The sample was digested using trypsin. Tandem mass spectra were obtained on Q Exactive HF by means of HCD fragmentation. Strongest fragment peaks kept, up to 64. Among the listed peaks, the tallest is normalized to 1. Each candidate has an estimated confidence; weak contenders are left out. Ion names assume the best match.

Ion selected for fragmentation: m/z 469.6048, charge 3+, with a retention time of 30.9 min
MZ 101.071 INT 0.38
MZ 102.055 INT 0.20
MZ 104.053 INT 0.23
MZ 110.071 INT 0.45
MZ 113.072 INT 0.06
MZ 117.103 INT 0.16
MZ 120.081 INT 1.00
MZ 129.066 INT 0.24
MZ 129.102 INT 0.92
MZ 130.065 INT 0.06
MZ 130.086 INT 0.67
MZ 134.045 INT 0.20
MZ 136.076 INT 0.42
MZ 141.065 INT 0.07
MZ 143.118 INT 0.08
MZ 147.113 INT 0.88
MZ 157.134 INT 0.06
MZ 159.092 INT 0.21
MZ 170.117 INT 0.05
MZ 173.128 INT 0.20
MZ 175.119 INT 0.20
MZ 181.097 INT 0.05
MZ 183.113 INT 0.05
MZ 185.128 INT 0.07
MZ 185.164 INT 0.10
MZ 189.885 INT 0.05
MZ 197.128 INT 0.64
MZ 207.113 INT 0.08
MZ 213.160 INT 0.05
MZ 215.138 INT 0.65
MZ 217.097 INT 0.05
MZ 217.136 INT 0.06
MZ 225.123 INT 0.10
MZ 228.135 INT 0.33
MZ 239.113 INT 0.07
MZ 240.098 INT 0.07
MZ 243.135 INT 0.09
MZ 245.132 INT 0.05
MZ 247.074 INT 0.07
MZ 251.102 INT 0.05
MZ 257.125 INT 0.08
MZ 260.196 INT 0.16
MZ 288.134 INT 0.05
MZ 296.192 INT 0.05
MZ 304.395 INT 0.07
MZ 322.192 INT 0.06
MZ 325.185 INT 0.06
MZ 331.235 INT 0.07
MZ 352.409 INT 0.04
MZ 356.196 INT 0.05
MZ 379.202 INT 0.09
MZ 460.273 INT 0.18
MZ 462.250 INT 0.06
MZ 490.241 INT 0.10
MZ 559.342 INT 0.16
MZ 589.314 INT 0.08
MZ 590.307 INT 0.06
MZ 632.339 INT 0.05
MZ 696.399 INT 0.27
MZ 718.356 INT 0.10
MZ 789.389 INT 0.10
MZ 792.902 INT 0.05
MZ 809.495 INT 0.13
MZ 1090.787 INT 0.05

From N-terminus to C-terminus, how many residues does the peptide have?
Peptide length = 12 residues.

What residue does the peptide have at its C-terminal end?
Lysine [K].

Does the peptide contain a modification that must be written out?
No.

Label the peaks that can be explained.
y1 +K = 147.113, y2 +L = 260.196, y3 +A = 331.235, y4 +E = 460.273, y5 +V = 559.342, y6 +H = 696.399, y7 +I = 809.495, b2 +EL = 243.135, y1-18 = 129.102, y1-17 = 130.086, b2-18 = 225.123, a1 = 102.055, a2 = 215.138, immonium Q = 101.071, immonium H = 110.071

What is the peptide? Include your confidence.
ELVQQIHVEALK (0.99)

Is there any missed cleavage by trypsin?
No site was missed.

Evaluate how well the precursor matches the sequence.
The calculated m/z comes out at 469.6049, for an error of -0.2 ppm.

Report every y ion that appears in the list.
y1, y2, y3, y4, y5, y6 and y7.